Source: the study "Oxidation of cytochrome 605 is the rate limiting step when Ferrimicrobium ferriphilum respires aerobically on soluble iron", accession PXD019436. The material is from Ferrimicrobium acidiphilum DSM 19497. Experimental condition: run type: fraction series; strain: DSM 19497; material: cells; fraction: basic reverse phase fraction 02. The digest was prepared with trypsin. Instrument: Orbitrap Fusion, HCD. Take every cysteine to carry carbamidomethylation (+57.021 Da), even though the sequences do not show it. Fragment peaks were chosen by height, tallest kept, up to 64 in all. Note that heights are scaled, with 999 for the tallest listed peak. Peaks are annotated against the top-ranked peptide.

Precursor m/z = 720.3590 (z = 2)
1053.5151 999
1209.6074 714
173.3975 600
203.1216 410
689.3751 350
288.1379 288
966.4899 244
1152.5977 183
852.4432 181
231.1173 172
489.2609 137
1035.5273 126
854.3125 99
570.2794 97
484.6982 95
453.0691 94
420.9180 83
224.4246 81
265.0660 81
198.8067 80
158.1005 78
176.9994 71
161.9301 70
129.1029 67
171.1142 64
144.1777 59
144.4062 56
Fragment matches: 489.2609 -> y4; 689.3751 -> y6; 852.4432 -> y7; 966.4899 -> y8; 1053.5151 -> y9; 1152.5977 -> y10; 1209.6074 -> y11; 231.1173 -> b2; 288.1379 -> b3; 570.2794 -> b6-H2O; 203.1216 -> a2; 171.1142 -> internal LG
Peptide matches: {"MVGVSNYSLGAWR": "99%"}
Formula: C64H98N18O18S
Matched intensity: 69%
Bonds covered: 7 of 12
Protein match: General stress protein 69 (yhdN1, A0A0D8FYZ2)
Organism: Ferrimicrobium acidiphilum
Measured neutral mass: 1438.703 Da